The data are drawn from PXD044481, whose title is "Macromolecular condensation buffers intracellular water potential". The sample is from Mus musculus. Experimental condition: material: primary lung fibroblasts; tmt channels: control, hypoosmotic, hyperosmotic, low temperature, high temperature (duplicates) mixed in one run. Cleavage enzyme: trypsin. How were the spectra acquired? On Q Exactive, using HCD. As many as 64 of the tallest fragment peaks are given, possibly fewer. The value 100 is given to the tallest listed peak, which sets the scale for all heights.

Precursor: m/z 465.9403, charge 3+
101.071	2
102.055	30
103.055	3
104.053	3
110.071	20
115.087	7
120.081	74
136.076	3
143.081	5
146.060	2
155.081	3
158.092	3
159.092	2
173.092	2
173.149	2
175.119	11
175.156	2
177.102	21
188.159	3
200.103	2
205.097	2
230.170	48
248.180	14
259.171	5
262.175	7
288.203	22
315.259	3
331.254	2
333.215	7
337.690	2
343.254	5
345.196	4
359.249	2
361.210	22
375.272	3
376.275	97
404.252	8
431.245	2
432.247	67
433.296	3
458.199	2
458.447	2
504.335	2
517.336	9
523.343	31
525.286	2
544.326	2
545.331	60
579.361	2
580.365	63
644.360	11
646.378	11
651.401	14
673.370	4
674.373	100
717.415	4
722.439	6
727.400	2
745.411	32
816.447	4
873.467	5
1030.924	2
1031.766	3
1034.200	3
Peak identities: 376.275 (y1 +K[TMT6plex]) | 523.343 (y2 +F) | 262.175 (y2^2) | 580.365 (y3 +G) | 651.401 (y4 +A) | 722.439 (y5 +A) | 361.210 (b1 +[TMT6plex]-M) | 432.247 (b2 +A) | 545.331 (b3 +I) | 674.373 (b4 +E) | 745.411 (b5 +A) | 816.447 (b6 +A) | 873.467 (b7 +G) | 359.249 (y1-NH3) | 727.400 (b5-H2O) | 333.215 (a1) | 404.252 (a2) | 517.336 (a3) | 646.378 (a4) | 717.415 (a5) | 115.087 (int(AA-CO)) | 143.081 (int(AA)) | 177.102 (int(GF-CO)) | 200.103 (int(AAG)) | 205.097 (int(GF)) | 102.055 (Imm-E) | 104.053 (Imm-M) | 120.081 (Imm-F) | 230.170 (whole tag)
Potential peptides: {"[TMT6plex]-MAIEAAGFK[TMT6plex]": "99%"}
Elemental formula: C58[13C]8H108N12[15N]2O16S
Theoretical neutral mass: 1394.7998 Da
Error: -0.5 ppm
Explained intensity: 82%
Cleavages seen: 8 of 8
From protein: Calpain-1 catalytic subunit (Capn1, O35350)
Protein positions: 641-649
Neutral mass: 1394.799 Da